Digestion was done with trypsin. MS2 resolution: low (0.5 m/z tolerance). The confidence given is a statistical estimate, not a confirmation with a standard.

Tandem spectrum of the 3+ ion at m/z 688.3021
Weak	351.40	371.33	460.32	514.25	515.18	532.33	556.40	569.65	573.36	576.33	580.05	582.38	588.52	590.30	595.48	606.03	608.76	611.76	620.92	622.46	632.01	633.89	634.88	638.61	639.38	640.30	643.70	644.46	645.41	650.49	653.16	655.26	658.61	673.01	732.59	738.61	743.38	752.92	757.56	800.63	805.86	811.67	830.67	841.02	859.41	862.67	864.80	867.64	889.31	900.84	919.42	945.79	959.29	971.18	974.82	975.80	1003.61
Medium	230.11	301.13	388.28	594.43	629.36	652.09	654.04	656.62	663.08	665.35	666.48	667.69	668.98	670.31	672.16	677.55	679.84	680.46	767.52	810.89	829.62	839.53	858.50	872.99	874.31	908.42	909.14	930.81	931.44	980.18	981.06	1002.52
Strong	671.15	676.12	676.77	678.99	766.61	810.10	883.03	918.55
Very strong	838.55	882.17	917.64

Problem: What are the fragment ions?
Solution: y10 = 1002.52, y13^2 = 652.09, y16^2 = 766.61, y17^2 = 810.10, y18^2 = 838.55, y19^2 = 882.17, y20^2 = 917.64, b2 = 230.11, b3 = 301.13, b4 = 388.28, b6 = 532.33, y19-18^2 = 872.99, y12^2 or b14-18^2 = 594.43, y10 iso1 = 1003.61

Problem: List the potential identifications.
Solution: NDASGSGTADGKGSGSYDAFAK
Reliability: 99%

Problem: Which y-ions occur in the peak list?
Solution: y10, y13, y16, y17, y18, y19 and y20.